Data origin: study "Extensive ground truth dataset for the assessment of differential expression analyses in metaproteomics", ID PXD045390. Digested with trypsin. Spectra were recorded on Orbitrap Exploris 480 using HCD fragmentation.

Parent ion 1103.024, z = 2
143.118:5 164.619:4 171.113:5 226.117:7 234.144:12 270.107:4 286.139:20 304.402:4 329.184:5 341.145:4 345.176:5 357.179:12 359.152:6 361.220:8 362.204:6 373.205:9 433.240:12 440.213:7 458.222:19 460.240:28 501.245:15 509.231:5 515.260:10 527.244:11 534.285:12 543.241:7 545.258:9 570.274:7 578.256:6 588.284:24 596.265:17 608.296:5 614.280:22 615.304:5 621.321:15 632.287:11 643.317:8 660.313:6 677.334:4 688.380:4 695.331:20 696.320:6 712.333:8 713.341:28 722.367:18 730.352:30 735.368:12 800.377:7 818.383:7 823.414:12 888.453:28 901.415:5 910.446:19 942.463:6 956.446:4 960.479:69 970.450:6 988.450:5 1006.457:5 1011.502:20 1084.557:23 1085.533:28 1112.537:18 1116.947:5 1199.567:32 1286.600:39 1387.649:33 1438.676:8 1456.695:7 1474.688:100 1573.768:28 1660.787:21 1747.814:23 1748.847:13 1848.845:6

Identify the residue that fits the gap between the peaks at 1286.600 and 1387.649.
gap=101.049; residue=threonine (T); residue mass=101.048

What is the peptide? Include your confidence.
1) AVDATSSVSTSSTTSTTSTAQSK (confident, 99%)

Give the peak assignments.
a2 = 143.12; b2 = 171.11; y2 = 234.14; b3 = 286.14; a4 = 329.18; y3-NH3 = 345.18; b4 = 357.18; y3 = 362.20; y4 = 433.24; b5-H2O = 440.21; b5 = 458.22; b6-H2O = 527.24; y5 = 534.29; b6 = 545.26; b7-H2O = 614.28; y6 = 621.32; b7 = 632.29; b8-H2O = 713.34; y7 = 722.37; b9-H2O = 800.38; b9 = 818.38; y8 = 823.41; b10-H2O = 901.42; y9 = 910.45; b11-H2O = 988.45; b11 = 1006.46; y10 = 1011.50; y11 = 1112.54; y12 = 1199.57; y13 = 1286.60; y14 = 1387.65; y15-H2O = 1456.70; y15 = 1474.69; y16 = 1573.77; y17 = 1660.79; y18 = 1747.81; y19 = 1848.85

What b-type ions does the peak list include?
b2, b3, b4, b5, b6, b7, b9 and b11.

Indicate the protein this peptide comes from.
Basal-body rod modification protein FlgD (flgD, Q1MLC6, Rhizobium johnstonii), residues 2 to 24; it is shared, with other genes numbering 1.

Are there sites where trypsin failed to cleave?
No missed sites.